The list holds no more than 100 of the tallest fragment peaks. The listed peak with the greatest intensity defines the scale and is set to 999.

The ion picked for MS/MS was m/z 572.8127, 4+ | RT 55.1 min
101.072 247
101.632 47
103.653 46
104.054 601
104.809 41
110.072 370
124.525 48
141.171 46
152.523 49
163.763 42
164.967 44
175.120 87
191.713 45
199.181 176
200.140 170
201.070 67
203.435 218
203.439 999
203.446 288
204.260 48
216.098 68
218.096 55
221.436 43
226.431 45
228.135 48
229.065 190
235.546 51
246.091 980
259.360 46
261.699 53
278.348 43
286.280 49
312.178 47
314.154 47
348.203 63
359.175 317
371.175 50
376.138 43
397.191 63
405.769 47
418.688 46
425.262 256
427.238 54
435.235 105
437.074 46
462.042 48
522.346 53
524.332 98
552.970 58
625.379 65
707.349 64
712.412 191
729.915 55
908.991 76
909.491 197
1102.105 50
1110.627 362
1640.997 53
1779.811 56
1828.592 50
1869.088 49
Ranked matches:
* MNILGSQSPLHPSTLSTVIHR (0.99)
Chemical formula: C99H166N30O30S
Error: +4.8 ppm
Bond coverage: 10 of 20
Fragment assignments: 175.12 y1, 312.18 y2, 425.26 y3, 524.33 y4, 625.38 y5, 712.41 y6, 1110.63 y10, 908.99 y17++, 246.09 b2, 359.18 b3, 229.07 b2-NH3, 218.10 a2, 200.14 internal-NI-CO, 216.10 internal-SQ, 228.14 internal-NI, 348.20 internal-PLH, 435.24 internal-SPLH, 101.07 immonium Q, 104.05 immonium M, 110.07 immonium H

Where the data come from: Species of origin: Homo sapiens. U2OS cells expressing lysine-deficient tagged SUMO; SUMO conjugates purified, digested, SUMO-modified peptides enriched and analysed unfractionated and in fractions by nanoLC-MS/MS on a Q Exactive HF. Recorded for this sample: strain: U2OS; material: cells; method: Q Exactive HF; fraction: F5. Cleavage enzyme: trypsin. Which fragmentation method? HCD.